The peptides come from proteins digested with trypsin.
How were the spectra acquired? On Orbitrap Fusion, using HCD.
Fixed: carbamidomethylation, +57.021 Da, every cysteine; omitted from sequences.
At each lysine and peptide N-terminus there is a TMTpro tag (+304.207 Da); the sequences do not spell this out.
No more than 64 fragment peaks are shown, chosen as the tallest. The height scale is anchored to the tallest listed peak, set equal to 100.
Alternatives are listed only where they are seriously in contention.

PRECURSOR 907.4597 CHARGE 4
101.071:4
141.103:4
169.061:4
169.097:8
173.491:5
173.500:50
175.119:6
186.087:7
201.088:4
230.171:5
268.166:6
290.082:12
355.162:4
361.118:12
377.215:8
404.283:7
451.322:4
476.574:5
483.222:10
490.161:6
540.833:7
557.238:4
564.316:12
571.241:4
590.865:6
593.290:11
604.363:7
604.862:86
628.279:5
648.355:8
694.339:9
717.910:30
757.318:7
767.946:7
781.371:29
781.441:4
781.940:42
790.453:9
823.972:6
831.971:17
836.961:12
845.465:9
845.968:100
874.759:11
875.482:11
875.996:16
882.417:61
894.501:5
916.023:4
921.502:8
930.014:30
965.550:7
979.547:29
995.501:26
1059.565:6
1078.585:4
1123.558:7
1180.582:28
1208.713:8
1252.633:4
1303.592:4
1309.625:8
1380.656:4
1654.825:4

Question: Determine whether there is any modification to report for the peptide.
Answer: No.

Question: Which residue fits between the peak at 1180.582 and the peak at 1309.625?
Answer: The gap is 129.043, which matches glutamate (E), residue mass 129.043.

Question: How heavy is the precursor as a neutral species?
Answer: First m/z − 1.00728, then × 4: 3625.810 Da.

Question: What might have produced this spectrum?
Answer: VEDKQPEQQPAVCEAEGQLTSTSETTR - 0.99

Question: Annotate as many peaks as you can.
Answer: imm Q = 101.07, internal-PA-CO = 141.10, internal-PA = 169.10, y1 = 175.12, internal-GQ = 186.09, internal-EA = 201.09, internal-PAV = 268.17, internal-CE = 290.08, internal-QPE = 355.16, internal-CEA = 361.12, y3 = 377.22, b1 = 404.28, internal-QPEQ = 483.22, internal-CEAE = 490.16, b4++ = 540.83, internal-PAVCE = 557.24, y5 = 593.29, b5++ = 604.86, internal-PAVCEA = 628.28, b3 = 648.36, y6 = 694.34, b7++ = 717.91, y7 = 781.37, b8++ = 781.94, b9-H2O++ = 836.96, b9++ = 845.97, y8 = 882.42, b10++ = 894.50, b11-NH3++ = 921.50, b11++ = 930.01, b12++ = 979.55, y9 = 995.50, b13++ = 1059.57, y10 = 1123.56, y11 = 1180.58, b5 = 1208.71, b17++ = 1252.63, y12 = 1309.63, y13 = 1380.66

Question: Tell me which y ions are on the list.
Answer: y1, y3, y5, y6, y7, y8, y9, y10, y11, y12 and y13.

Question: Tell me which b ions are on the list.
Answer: b1, b3, b4, b5, b7, b8, b9, b10, b11, b12, b13 and b17.